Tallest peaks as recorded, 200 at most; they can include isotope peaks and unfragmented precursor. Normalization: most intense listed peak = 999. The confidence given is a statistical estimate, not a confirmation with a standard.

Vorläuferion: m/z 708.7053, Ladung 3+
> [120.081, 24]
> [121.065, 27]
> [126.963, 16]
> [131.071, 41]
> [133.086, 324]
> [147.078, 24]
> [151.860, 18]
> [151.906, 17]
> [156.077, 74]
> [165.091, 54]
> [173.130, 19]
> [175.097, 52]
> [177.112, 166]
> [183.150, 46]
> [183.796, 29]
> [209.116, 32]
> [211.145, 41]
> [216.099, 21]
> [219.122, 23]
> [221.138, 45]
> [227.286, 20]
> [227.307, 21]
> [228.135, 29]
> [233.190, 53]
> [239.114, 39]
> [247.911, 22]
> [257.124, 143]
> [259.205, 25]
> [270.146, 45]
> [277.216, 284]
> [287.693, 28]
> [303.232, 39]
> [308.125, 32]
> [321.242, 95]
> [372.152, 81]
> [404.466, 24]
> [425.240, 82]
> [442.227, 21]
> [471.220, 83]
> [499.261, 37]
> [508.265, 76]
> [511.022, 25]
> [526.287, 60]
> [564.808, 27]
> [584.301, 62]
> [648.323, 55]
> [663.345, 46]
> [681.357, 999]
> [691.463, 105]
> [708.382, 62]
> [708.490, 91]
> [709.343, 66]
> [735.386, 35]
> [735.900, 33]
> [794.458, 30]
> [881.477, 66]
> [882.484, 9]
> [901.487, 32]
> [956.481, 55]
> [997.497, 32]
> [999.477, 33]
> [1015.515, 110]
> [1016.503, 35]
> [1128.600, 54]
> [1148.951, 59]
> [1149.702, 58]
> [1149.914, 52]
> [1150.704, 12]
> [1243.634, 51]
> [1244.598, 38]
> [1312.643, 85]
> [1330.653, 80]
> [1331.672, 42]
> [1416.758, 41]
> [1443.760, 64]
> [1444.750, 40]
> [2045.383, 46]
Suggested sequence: SSLNLRETNLDSLPLVDTH (99%)
Elemental formula: C90H150N26O33
Precursor error: +3.9 ppm
Cleavages seen: 11 of 18
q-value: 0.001
Protein match: Vimentin (VIM, P08670)
Annotated peaks:
* 147.078 = a2
* 156.077 = y1
* 183.150 = int. LP-CO
* 211.145 = int. LP
* 216.099 = int. TN
* 228.135 = int. LN
* 239.114 = y2-H2O
* 257.124 = y2
* 270.146 = b3-H2O
* 372.152 = y3
* 425.240 = int. PLVD
* 442.227 = b8-H2O++
* 471.220 = y4
* 499.261 = b9-H2O++
* 508.265 = b9++
* 526.287 = int. PLVDT
* 564.808 = b10++
* 584.301 = y5
* 663.345 = y6-H2O
* 681.357 = y6
* 881.477 = y8
* 882.484 = y8 isotope
* 901.487 = b8
* 997.497 = b9-H2O
* 1015.515 = b9
* 1128.600 = b10
* 1243.634 = b11
* 1312.643 = b12-H2O
* 1330.653 = b12
* 1443.760 = b13

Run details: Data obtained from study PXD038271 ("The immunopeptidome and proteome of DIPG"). The sample under study is from Homo sapiens. Recorded for this sample: strain: SU-DIPG35; material: cultured cells; health: diffuse intrinsic pontine glioma; medium: tumor stem medium; extract: HLA-A2 peptide pull-down (BB7.2); method: Q Exactive Plus, nanoLC-MS/MS DDA. Enzyme field: none; sample not digested.